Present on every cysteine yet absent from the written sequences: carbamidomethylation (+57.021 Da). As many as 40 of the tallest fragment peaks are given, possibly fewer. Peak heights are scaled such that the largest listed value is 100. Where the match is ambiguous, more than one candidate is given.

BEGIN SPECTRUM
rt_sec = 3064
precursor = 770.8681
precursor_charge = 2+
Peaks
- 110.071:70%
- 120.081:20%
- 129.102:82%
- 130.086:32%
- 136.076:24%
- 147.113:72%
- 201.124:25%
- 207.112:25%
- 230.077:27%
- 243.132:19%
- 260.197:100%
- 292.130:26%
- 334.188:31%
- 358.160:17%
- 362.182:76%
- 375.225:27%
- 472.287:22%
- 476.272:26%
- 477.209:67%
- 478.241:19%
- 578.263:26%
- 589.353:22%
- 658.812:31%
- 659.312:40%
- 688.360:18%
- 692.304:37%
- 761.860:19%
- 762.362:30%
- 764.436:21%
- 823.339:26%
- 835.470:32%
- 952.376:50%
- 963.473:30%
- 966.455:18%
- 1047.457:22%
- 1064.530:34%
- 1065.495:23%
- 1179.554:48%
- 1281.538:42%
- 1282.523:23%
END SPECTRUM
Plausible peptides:
1. (pyro)-QLHDTNMELTDLK, 99%
PTMs: cyclisation to pyroglutamate on the N-terminus | Molecular formula: C65H105N17O24S | Calculated monoisotopic mass: 1539.7239 Da | Precursor mass error: -1.5 ppm | Share of listed intensity explained: 77% | Cleavages seen: 11 of 12 | Protein match: Protein phosphatase 1 regulatory subunit 12A (PPP1R12A, O14974) | Residues: 949-961 | Protein's organism: Homo sapiens | Neutral mass: 1539.722 Da
Peaks accounted for:
260.197 → y2
129.102 → y1-H2O
362.182 → b3
147.113 → y1
110.071 → Imm-H
477.209 → b4
952.376 → b8
1179.554 → y10
1281.538 → b11
659.312 → y11(2+) M+1
692.304 → b6
1064.530 → y9
130.086 → y1-NH3
334.188 → a3
658.812 → y11(2+)
963.473 → y8
762.362 → parent-NH3(2+)
375.225 → y3
476.272 → y4
578.263 → b5
823.339 → b7
207.112 → b2-H2O
589.353 → y5
1047.457 → b9-H2O
761.860 → parent-H2O(2+)
243.132 → int. EL

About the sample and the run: Sample source (organism): Homo sapiens. These are HCD spectra.